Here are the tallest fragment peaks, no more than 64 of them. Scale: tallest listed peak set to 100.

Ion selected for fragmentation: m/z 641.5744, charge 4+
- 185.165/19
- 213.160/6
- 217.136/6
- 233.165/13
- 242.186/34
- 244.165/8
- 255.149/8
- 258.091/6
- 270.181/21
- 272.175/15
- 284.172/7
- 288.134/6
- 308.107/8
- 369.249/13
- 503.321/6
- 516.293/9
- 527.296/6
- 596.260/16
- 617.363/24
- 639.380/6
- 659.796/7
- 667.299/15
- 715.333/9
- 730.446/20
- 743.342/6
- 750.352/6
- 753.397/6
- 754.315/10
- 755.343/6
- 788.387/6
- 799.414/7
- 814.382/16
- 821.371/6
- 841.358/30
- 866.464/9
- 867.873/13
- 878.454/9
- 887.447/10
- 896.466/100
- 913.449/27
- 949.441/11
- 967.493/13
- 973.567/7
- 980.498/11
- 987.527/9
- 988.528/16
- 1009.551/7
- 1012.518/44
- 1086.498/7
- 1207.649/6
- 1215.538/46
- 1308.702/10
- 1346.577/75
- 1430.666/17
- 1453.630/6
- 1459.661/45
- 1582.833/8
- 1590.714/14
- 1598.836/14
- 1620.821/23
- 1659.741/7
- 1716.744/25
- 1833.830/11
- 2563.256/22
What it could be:
1) TREGNDLYHEMIMSGVINLKDK (good, 90%)
Modifications: none
Calculated mass: 2562.2570 Da
Mass error: +4.5 ppm
Protein match: ATP synthase subunit beta (NEMVEDRAFT_v1g230667, A7SPP0)
Protein positions: 128-149
Stretches of unproven order: T1-Y8, S14-G15, L19-K22
Fragment assignments: int. GVI (270.181), y4 (503.321), y5 (617.363), y6 (730.446), y14-NH3++ (799.414), b15++ (867.873), b8 (949.441), y9 (973.567), b9 (1086.498), b10 (1215.538), b11 (1346.577), b12 (1459.661), b13 (1590.714), b14-H2O (1659.741), b15-H2O (1716.744), b16 (1833.830), prec (2563.256)

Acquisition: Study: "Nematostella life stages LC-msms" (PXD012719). The sample analysed here came from Nematostella vectensis. The protein sample was treated with trypsin for digestion. The spectra were recorded on Q Exactive. These are deconvoluted peaks, so an ion of higher charge, the precursor included, can appear at its 1+ m/z.